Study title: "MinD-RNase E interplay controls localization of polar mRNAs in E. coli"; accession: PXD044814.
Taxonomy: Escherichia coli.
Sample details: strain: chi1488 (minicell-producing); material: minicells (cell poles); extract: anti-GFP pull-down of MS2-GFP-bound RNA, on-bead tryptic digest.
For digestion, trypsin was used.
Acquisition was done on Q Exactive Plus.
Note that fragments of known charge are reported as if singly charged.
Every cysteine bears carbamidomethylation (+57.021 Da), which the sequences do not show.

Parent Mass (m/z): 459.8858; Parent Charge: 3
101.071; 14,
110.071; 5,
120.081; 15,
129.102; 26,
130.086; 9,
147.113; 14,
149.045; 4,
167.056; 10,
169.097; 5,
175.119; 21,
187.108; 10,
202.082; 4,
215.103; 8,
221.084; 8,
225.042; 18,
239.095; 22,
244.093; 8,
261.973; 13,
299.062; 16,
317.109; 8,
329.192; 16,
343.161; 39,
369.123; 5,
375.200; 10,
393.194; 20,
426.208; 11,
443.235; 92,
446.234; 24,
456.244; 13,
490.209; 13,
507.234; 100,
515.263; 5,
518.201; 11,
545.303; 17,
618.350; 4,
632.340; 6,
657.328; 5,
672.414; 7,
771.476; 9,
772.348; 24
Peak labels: 175.119 [y1 +R] | 393.194 [y3 +AM(+15.99)] | 507.234 [y4 +N] | 215.103 [b2 +VD] | 343.161 [b3 +Q] | 456.244 [b4 +L] | 772.348 [b7 +SND] | 329.192 [y3-CH4SO] | 443.235 [y4-CH4SO] | 490.209 [y4-NH3] | 657.328 [y6-CH4SO] | 187.108 [a2] | 317.109 [internal SND] | 101.071 [Q immonium]
ID: VDQLSNDVNAM(+15.99)R (99%)
PTMs: oxidation on M11
Chemical formula: C54H92N18O22S
Monoisotopic mass: 1376.6354 Da
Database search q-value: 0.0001
Protein match: Major outer membrane lipoprotein Lpp (lpp, P69778)
Protein positions: 41-52
Protein's organism: Escherichia coli
Stretches of unproven order: V1-D2, S5-D7, A10-M11